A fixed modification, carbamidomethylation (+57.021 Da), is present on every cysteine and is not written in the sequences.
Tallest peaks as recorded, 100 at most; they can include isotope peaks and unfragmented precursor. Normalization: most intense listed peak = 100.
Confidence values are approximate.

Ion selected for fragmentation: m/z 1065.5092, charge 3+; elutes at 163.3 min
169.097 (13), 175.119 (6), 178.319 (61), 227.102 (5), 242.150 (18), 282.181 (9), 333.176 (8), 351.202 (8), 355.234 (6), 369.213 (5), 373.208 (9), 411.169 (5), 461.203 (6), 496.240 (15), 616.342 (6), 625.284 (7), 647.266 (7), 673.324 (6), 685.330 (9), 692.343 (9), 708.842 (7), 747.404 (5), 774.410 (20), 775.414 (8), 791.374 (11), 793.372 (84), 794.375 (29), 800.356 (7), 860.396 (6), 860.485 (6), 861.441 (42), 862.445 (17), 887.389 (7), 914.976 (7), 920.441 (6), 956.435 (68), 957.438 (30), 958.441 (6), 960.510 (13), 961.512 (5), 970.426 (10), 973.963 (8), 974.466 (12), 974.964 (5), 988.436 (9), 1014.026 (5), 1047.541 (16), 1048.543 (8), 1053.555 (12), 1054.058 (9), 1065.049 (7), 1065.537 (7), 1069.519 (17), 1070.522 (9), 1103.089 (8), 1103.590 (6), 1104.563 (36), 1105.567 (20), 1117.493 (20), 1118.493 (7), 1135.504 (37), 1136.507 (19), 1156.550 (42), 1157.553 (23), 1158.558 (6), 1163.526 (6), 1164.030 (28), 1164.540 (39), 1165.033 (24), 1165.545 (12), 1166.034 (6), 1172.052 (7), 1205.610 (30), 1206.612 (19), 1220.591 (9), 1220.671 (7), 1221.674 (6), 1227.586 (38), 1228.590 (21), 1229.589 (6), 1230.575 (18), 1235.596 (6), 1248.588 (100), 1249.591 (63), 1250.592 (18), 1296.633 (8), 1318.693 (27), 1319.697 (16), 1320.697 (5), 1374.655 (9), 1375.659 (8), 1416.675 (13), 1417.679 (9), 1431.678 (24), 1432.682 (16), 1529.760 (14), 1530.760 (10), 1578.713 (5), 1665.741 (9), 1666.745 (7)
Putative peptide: FTLDHADSTFLPALSM(+15.99)GFASIYPAEYADK [0.99]
Mods: oxidation on M16
Calculated mass: 3193.4954 Da
Bond coverage: 20 of 28
Precursor neutral mass: 3193.506 Da
What each peak is: y3 +ADK at 333.18 | y4 +Y at 496.24 | y5 +E at 625.28 | y7 +PA at 793.37 | y8 +Y at 956.44 | y9 +I at 1069.52 | y10 +S at 1156.55 | y11 +A at 1227.59 | y12 +F at 1374.66 | y13 +G at 1431.68 | y14 +M(+15.99) at 1578.71 | y15 +S at 1665.74 | y18++ +PAL at 973.96 | b6 at 685.33 | b7 +D at 800.36 | b8 +S at 887.39 | b9 +T at 988.44 | b10 +F at 1135.50 | b11 +L at 1248.59 | b12++ +P at 673.32 | b13 +A at 1416.68 | b13++ at 708.84 | b14 +L at 1529.76 | b9-H2O at 970.43 | b10-H2O at 1117.49 | b11-H2O at 1230.58 | a11 at 1220.59 | internal-PA at 169.10 | internal-LPA at 282.18 | internal-PALS at 369.21 | internal-YPAE at 461.20 | internal-PAEYAD at 647.27 | y7 13C at 794.38 | y8 13C at 957.44 | y8 13C2 at 958.44 | y18++ 13C at 974.47 | y18++ 13C2 at 974.96 | y9 13C at 1070.52 | b10-H2O 13C at 1118.49 | b10 13C at 1136.51 | y10 13C at 1157.55 | y10 13C2 at 1158.56 | y11 13C at 1228.59 | y11 13C2 at 1229.59 | b11 13C at 1249.59 | b11 13C2 at 1250.59 | y12 13C at 1375.66 | b13 13C at 1417.68 | y13 13C at 1432.68 | b14 13C at 1530.76 | y15 13C at 1666.75
Probable second peptide in the scan: LQIQYTLFNVATEQQVLTGSVSGTAEQLR (3+), giving y1 at 175.12 | b2 at 242.15 | b3 at 355.23 | y5 at 616.34 | b6 at 747.40 | y7 at 774.41 | b7 at 860.49 | y8 at 861.44 | y9 at 960.51 | y10 at 1047.54 | y11 at 1104.56 | y12 at 1205.61 | b10 at 1220.67 | y13 at 1318.69

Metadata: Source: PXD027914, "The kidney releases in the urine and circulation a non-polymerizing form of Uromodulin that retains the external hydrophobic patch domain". The sample: organism: Homo sapiens; method: Orbitrap Fusion Lumos, trypsin digest, EThcD. Digestion protease: trypsin. Note that fragmentation was by HCD.